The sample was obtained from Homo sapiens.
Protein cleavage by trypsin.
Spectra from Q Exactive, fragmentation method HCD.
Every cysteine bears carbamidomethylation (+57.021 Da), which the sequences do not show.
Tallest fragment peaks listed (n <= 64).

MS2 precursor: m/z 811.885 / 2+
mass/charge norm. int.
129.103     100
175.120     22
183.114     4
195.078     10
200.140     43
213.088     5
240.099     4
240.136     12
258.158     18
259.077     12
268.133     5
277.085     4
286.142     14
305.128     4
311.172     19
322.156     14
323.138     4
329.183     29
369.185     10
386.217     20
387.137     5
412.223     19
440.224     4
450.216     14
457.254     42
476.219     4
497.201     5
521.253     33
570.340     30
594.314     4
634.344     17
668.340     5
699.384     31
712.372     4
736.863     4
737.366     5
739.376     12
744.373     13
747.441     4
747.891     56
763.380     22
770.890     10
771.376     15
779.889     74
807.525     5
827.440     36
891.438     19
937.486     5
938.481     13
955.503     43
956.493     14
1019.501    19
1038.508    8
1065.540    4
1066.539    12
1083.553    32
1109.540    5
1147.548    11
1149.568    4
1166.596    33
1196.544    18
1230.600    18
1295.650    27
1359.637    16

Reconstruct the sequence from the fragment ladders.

The precursor at m/z 811.885 with charge 2+ has a neutral mass of 1621.755 Da.

y ladder, starting at 19.018 for water plus a proton, read from the C-terminus:
y1 175.120: +156.102 = R
y2 322.156: +147.036 = M(+15.99)
y3 450.216: +128.060 = Q
y4 521.253: +71.037 = A
y6 763.380: +242.127 = a gap that could be E + L/I, or K + N
y7 891.438: +128.058 = Q
y8 1019.501: +128.063 = Q
Interval from the last y ion to the full peptide (MH+): 603.26 = a stretch that the mass alone does not identify

b series (read from the N-terminus; start 1.007, a proton):
b2 200.140: +199.133 = a gap that could be A + K
b3 329.183: +129.043 = E
b4 476.219: +147.036 = M(+15.99)

Given the precursor mass, the b ion at 476.219 and the y ion at 1019.501 break bonds that are 128.05 apart: Q

So far the sequence reads <gap 199.133>EM(ox)QQQ<gap 242.127>AQM(ox)R, with masses in place of the unread parts.

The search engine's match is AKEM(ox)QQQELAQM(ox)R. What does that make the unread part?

199.133 = AK (calculated 199.132)
242.127 = EL (calculated 242.127)
The whole peptide comes to 1621.755 Da, against 1621.755 measured.

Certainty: confident
Ion assignments: 175.12 [y1], 183.11 [b2-NH3], 200.14 [b2], 258.16 [y2-CH4SO], 305.13 [y2-NH3], 311.17 [b3-H2O], 322.16 [y2], 329.18 [b3], 386.22 [y3-CH4SO], 412.22 [b4-CH4SO], 450.22 [y3], 457.25 [y4-CH4SO], 476.22 [b4], 521.25 [y4], 570.34 [y5-CH4SO], 668.34 [b6-CH4SO], 699.38 [y6-CH4SO], 763.38 [y6], 779.89 [parent-CH4SO²⁺], 827.44 [y7-CH4SO], 891.44 [y7], 955.50 [y8-CH4SO], 1019.50 [y8], 1083.55 [y9-CH4SO], 1230.60 [y10-CH4SO], 1359.64 [y11-CH4SO]